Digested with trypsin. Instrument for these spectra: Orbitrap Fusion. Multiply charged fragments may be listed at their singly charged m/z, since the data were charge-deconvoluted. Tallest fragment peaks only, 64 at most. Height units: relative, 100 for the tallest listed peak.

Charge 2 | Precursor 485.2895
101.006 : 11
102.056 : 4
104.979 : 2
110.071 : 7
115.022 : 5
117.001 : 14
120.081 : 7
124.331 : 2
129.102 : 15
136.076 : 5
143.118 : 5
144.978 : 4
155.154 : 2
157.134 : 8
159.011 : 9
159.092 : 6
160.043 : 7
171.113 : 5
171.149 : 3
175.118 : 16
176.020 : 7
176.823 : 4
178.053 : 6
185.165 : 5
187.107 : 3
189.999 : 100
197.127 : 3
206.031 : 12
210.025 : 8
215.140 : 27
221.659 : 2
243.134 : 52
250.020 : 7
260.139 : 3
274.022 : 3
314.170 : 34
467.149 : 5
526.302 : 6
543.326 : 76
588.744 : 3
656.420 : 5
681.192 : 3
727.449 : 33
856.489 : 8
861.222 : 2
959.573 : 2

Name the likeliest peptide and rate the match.
1) LEAIPSLAR (confidence 0.99)

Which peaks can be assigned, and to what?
{"543.326": "y5", "243.134": "b2", "314.170": "b3", "727.449": "y7", "215.140": "a2", "175.118": "y1", "856.489": "y8", "526.302": "y5-17", "656.420": "y6", "102.056": "immonium E"}

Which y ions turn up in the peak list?
y1, y5, y6, y7 and y8.

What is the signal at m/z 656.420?
m/z 656.420 represents y6, namely the last 6 residues (IPSLAR), charge 1+.

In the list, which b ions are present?
b2 and b3.

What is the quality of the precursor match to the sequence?
With a calculated m/z of 485.2900, the error comes to -1.1 ppm.